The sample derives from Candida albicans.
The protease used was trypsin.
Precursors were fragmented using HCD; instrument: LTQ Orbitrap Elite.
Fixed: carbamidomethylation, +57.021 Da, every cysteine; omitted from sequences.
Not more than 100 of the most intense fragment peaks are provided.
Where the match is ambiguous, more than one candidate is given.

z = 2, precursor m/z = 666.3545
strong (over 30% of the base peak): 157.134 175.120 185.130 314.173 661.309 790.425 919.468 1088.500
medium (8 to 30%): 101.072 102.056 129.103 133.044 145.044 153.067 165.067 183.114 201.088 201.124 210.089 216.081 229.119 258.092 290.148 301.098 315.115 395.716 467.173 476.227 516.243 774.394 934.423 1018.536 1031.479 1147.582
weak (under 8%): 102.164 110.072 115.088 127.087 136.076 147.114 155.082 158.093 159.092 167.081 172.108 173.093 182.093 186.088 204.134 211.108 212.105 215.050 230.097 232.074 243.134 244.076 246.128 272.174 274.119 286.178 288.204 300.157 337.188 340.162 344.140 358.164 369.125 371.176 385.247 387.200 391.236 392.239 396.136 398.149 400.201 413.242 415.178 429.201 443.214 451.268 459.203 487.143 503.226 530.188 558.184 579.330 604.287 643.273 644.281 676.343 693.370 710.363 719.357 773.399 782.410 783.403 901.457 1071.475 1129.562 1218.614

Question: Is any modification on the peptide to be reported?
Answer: No, nothing to report.

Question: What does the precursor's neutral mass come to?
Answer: First m/z − 1.00728, then × 2: 1330.694 Da.

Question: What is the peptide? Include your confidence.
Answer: LAEVEPNQYIR
Assignment confidence: 99%
Competing matches: none close

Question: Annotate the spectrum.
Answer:
790.425 y6
185.130 b2
175.120 y1
919.468 y7
314.173 b3
157.134 a2
1018.536 y8
101.072 Imm-Q
1147.582 y9
102.056 Imm-E
395.716 y6^2
300.157 internal AEV
1218.614 y10
340.162 internal PNQ
136.076 Imm-Y
451.268 y3
901.457 y7-H2O
693.370 y5
413.242 b4
385.247 a4
773.399 y6-NH3
288.204 y2
1129.562 y9-H2O
358.164 internal EVE
429.201 internal AEVE
158.093 y1-NH3
579.330 y4
503.226 internal PNQY
286.178 a3
676.343 y5-NH3
387.200 y6-NH3^2

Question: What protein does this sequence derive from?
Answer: AB hydrolase-1 domain-containing protein (CAALFM_C110690WA, Q59WE9), residues 204 to 214.